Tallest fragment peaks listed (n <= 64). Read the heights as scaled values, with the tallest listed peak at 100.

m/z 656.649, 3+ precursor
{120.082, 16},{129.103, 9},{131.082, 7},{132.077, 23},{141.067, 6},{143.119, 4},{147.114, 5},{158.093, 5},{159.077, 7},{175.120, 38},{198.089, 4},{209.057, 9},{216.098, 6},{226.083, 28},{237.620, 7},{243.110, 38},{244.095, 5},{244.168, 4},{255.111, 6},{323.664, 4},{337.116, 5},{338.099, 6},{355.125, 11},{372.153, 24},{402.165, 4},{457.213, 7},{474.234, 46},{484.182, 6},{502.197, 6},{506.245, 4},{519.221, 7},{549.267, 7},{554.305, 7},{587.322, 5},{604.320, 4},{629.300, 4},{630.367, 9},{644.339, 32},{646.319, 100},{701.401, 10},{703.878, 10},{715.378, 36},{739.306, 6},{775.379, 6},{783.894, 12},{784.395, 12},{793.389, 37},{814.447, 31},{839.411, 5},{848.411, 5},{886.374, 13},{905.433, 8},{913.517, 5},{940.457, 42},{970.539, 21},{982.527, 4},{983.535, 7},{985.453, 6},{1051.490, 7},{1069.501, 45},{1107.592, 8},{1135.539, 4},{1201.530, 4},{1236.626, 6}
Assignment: GTNEC(+57.02)GIEHGVVAGLPSDR, probability 0.99
Molecular formula: C80H130N26O30S; Theoretical neutral mass: 1966.9167 Da; Bonds covered: 13 of 18; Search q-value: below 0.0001; Observed mass: 1966.925 Da
Identified fragments: 131.082 = a2, 141.067 = b2-H2O, 158.093 = y1-NH3, 159.077 = b2, 175.120 = y1, 237.620 = y4 2+, 255.111 = b3-H2O, 402.165 = b4, 457.213 = y4-NH3, 474.234 = y4, 554.305 = y11 2+, 587.322 = y5, 644.339 = y6, 703.878 = y14 2+, 715.378 = y7, 775.379 = y15-NH3 2+, 783.894 = y15 2+, 784.395 = y15 2+ isotope, 814.447 = y8, 839.411 = y16-H2O 2+, 848.411 = y16 2+, 905.433 = y17 2+, 913.517 = y9, 970.539 = y10, 1107.592 = y11

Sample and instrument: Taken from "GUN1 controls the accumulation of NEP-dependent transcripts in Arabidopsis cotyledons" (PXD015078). Origin (species): Arabidopsis thaliana. Soluble proteins from ground 6 DAS seedlings in HEPES buffer, short SDS-PAGE, in-gel trypsin digestion; nanoLC on a 40 cm C18 column, 60 min gradient, Q Exactive HF DDA (top 30). Experimental condition: strain: Col-0; genotype: wild type; material: seedlings (cotyledons); treatment: lincomycin; time: 6 days after sowing; extract: soluble protein fraction. The proteins were cleaved with trypsin.